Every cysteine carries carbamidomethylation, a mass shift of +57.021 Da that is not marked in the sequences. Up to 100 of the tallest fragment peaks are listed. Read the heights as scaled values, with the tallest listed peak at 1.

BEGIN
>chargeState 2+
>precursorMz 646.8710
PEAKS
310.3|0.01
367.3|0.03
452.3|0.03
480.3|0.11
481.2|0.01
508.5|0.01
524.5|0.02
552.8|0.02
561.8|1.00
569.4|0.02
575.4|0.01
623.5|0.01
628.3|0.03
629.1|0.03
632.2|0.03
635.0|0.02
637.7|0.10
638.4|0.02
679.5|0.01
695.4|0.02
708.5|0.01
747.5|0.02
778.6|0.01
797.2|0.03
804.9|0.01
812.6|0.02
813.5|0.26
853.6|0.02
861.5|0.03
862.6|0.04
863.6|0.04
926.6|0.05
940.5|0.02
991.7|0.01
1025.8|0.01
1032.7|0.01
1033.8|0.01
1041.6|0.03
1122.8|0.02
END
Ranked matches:
- GLPVIPEAYTPK[Label:13C(6)15N(2)]: firm, 99%
Formula: C55[13C]6H97N11[15N]2O17
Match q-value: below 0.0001
Annotation:
  813.5 y7
  926.6 y8
  1122.8 y10
  561.8 y10++
  367.3 b4
  480.3 b5
  1041.6 b10
  569.4 y5-H2O
  452.3 a5
  637.7 precursor-H2O++
  481.2 b5 isotope

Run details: Organism(s): Staphylococcus aureus subsp. aureus str. Newman. Sample conditions: strain: Newman; material: cells; medium: chemically defined medium without methionine; treatment: methionine addition after methionine deprivation; dose: 10 mM methionine. enzyme=trypsin. The fragment scans are low resolution (about ±0.5 m/z).